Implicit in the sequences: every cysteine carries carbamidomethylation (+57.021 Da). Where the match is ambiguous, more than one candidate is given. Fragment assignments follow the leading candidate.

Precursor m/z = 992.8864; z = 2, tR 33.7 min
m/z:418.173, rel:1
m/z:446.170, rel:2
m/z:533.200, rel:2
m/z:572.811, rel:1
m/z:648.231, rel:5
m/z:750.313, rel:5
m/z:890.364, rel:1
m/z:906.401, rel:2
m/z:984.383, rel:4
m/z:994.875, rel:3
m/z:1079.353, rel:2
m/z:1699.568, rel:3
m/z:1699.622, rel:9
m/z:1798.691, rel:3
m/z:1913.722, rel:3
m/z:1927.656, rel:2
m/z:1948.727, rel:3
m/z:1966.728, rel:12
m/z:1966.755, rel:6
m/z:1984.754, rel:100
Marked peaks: 446.170 -> b4, 533.200 -> b5, 648.231 -> b6, 750.313 -> y6, 906.401 -> y8, 1079.353 -> b10, 1699.622 -> y15, 1798.691 -> y16, 1913.722 -> y17, 1984.754 -> p
Candidate: ADVCSDSDNDGVCDNVDK
Probability: 90%
Next best: n/a
Precursor error: +8.1 ppm | Share of listed intensity explained: 79% | Backbone bonds with an ion: 8 of 17 | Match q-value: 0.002

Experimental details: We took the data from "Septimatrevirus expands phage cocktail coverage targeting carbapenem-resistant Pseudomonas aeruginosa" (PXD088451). Enzyme: trypsin. Measured on timsTOF HT.